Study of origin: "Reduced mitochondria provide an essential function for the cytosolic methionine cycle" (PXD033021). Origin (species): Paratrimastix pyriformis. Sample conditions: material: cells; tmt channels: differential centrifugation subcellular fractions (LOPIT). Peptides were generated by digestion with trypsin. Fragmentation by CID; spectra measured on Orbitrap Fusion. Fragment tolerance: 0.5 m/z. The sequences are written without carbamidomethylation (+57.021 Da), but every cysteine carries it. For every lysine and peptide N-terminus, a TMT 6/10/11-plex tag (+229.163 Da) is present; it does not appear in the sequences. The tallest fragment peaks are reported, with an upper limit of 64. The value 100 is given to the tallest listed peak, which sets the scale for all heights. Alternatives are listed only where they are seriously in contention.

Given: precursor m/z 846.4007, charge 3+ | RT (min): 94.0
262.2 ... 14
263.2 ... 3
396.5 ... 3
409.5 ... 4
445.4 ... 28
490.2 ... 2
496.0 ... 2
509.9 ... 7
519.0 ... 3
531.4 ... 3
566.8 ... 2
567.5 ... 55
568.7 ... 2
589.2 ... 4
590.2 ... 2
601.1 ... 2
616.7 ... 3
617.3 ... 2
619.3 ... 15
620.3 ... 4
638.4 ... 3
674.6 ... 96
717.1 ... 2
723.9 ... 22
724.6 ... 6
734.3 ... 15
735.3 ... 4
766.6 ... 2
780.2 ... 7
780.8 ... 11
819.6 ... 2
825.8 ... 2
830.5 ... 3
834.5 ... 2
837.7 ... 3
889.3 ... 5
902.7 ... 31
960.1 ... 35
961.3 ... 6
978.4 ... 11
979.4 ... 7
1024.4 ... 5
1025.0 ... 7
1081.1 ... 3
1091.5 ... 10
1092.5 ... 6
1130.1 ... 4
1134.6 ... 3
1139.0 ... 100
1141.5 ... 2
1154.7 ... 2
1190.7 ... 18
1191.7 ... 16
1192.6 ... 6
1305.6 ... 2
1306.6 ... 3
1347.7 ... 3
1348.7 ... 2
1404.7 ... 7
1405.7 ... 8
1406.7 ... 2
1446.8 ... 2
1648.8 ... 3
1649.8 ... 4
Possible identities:
* GYRPADEDVDVLEDDELDSR [confident, 99%]
Modified residues: only the fixed ones
Elemental formula: C103[13C]4H166N27[15N]O43
Matched intensity: 81%
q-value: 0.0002
Taxon: Paratrimastix pyriformis
Measured neutral mass: 2536.180 Da
Ion assignments: 262.2 is y2 | 445.4 is b6²⁺ | 509.9 is b7²⁺ | 567.5 is b8²⁺ | 619.3 is y5 | 620.3 is y5 iso1 | 674.6 is b10²⁺ | 723.9 is b11²⁺ | 734.3 is y6 | 735.3 is y6 iso1 | 780.8 is b12²⁺ | 902.7 is b14²⁺ | 960.1 is b15²⁺ | 978.4 is y8 | 979.4 is y8 iso1 | 1081.1 is b17²⁺ | 1091.5 is y9 | 1092.5 is y9 iso1 | 1139.0 is b18²⁺ | 1190.7 is y10 | 1191.7 is y10 iso1 | 1305.6 is y11 | 1347.7 is b10 | 1348.7 is b10 iso1 | 1404.7 is y12 | 1446.8 is b11 | 1648.8 is y14